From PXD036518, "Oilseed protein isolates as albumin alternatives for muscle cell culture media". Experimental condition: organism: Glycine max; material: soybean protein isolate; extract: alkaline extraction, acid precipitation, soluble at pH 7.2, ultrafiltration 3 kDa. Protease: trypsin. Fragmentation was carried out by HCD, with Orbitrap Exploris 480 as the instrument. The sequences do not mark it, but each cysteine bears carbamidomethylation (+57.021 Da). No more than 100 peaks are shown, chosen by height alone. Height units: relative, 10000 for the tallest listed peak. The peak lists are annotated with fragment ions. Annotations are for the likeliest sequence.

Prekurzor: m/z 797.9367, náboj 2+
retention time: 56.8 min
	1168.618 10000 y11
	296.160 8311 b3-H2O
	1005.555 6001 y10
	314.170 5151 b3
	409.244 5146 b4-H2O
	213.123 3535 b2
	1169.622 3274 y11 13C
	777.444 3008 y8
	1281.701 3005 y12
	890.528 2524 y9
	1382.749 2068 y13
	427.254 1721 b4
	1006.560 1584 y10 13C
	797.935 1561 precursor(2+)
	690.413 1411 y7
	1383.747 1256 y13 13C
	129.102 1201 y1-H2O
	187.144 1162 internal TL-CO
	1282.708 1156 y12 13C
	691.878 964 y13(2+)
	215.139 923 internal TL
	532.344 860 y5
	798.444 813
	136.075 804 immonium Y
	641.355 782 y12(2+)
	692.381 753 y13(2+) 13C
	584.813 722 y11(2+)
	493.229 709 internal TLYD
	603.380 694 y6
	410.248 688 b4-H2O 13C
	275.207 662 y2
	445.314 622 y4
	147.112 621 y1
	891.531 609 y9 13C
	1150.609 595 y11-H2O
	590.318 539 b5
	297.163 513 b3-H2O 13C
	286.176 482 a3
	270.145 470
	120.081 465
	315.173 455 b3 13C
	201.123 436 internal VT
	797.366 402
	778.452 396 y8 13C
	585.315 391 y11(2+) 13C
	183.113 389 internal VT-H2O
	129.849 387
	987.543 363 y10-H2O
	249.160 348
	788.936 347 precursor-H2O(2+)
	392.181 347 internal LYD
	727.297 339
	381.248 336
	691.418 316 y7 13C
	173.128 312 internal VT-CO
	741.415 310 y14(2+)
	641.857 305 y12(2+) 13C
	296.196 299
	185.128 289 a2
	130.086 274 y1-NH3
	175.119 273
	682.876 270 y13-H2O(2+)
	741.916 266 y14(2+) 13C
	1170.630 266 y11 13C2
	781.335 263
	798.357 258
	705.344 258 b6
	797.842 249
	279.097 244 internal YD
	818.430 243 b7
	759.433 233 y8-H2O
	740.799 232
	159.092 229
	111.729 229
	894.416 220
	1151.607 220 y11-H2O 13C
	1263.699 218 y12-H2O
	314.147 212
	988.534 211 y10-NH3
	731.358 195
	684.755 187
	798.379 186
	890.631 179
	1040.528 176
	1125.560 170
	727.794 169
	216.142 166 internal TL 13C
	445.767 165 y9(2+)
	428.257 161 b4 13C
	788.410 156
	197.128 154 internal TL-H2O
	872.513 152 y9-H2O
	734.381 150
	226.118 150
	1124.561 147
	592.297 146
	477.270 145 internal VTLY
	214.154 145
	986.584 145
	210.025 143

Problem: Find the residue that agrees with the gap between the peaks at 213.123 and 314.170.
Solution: Observed 101.047, residue mass 101.048, matched to threonine (T).

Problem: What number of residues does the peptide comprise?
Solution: It has 15 residues.

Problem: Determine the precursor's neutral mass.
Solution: Result 1593.859 Da; calc: (m/z − 1.00728) × 2.

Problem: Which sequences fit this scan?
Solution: [Acetyl]-AVTLYDLSSASGLKK
ID confidence: very strong

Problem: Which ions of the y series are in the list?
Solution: y1, y2, y4, y5, y6, y7, y8, y9, y10, y11, y12, y13 and y14.